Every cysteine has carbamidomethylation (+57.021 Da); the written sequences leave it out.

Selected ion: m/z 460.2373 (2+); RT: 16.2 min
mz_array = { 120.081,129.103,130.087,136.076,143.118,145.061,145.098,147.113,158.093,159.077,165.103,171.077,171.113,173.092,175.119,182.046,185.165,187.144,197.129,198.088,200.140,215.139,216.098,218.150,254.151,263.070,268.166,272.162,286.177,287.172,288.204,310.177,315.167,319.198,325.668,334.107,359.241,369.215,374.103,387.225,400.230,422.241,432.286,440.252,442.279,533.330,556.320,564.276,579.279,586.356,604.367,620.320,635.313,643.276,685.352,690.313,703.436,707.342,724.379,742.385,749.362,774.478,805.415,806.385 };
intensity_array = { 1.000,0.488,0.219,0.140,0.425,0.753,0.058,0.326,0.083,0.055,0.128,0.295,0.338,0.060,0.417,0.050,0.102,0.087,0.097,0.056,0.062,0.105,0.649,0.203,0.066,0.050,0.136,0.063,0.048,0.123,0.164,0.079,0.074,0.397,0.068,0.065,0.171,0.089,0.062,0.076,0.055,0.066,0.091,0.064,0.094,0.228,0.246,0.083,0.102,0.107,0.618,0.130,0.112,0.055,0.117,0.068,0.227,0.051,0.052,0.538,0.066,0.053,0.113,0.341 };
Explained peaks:
y(7)-CH4SO 742.39
a(2) 143.12
y(1) 175.12
y(7) 806.39
b(2) 171.11
y(5)-CH4SO 556.32
y(3) 359.24
y(2) 288.20
y(5) 620.32
y(4)-CH4SO 442.28
y(1)-NH3 158.09
y(6) 749.36
a(3) 272.16
Leading candidate: LGENM[Oxidation]AIR
Confidence: 99%
Modified residues: oxidation on M5
Calculated mass: 918.4593 Da
Precursor mass error: +0.8 ppm
Backbone bonds with an ion: 6 of 7
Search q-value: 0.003
Observed mass: 918.460 Da

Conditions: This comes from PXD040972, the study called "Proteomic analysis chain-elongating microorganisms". Recorded for this sample: organism: Clostridium kluyveri-dominated enrichment culture; material: cell pellet; medium: mineral medium. For digestion, trypsin was used. Which instrument and fragmentation? Q Exactive and HCD.